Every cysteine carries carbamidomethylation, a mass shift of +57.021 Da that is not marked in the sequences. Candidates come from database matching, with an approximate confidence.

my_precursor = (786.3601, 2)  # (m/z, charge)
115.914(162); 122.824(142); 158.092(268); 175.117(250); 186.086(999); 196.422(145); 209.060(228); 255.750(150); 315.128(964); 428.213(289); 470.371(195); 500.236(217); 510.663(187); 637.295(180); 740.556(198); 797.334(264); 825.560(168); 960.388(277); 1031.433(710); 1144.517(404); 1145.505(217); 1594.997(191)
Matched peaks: 175.117 = y(1) | 500.236 = y(4) | 637.295 = y(5) | 797.334 = y(6) | 960.388 = y(7) | 1031.433 = y(8) | 1144.517 = y(9) | 186.086 = b(2) | 315.128 = b(3) | 428.213 = b(4) | 158.092 = a(2)
Proposed peptide: NAEIIAYCHHGMR - 0.99
Modifications: only the fixed ones
Precursor mass error: -4.9 ppm
Cleavages seen: 9 of 12
Neutral mass: 1570.706 Da

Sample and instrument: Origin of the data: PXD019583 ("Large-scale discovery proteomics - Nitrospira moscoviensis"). In terms of species, the sample is from Nitrospira moscoviensis. Sample conditions: run type: fraction series; strain: M-1; genome: NZ_CP011801.1; material: cells; medium: NOB mineral salts medium with nitrite; setting: membrane bioreactor, steady state; extract: soluble protein fraction, high pH reversed-phase fractionated; fraction: high pH fraction 4. Proteolysis was carried out with trypsin. Analysis was carried out on Q Exactive.